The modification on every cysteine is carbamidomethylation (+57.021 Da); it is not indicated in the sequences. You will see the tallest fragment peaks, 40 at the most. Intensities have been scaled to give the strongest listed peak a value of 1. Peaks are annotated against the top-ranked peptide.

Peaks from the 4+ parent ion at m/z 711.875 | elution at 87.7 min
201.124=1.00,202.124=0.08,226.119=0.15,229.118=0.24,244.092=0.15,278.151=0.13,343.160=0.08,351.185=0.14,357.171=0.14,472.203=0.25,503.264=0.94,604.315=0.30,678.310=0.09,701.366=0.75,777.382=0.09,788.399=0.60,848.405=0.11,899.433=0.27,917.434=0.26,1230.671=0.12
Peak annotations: 201.124 -> a2; 226.119 -> internal PQ; 229.118 -> b2; 244.092 -> internal NE; 278.151 -> y2; 343.160 -> b3; 351.185 -> y6^2; 472.203 -> b4; 503.264 -> y4; 604.315 -> y5; 701.366 -> y6; 788.399 -> y7; 899.433 -> y8-H2O; 917.434 -> y8
Interpretation: DLNELGVKADGNKVIFTLESPTPQMK (highly likely)
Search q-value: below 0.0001
Protein match: Peptide ABC transporter substrate-binding protein (IGS65_006550, A0AAX1K1D8)
Organism: Streptococcus mutans
Residues the ladder does not order: D1-L2, L5-L18, P23-Q24, M25-K26

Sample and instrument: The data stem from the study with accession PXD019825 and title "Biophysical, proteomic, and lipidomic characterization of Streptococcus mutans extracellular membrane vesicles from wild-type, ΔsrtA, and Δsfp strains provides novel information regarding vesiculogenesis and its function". The sample was taken from Streptococcus mutans serotype C. Experimental condition: material: cytoplasmic membrane; medium: Terleckyj defined medium; genotype: sfp deletion. Digestion of the proteins employed trypsin. Note that the instrument was Q Exactive HF.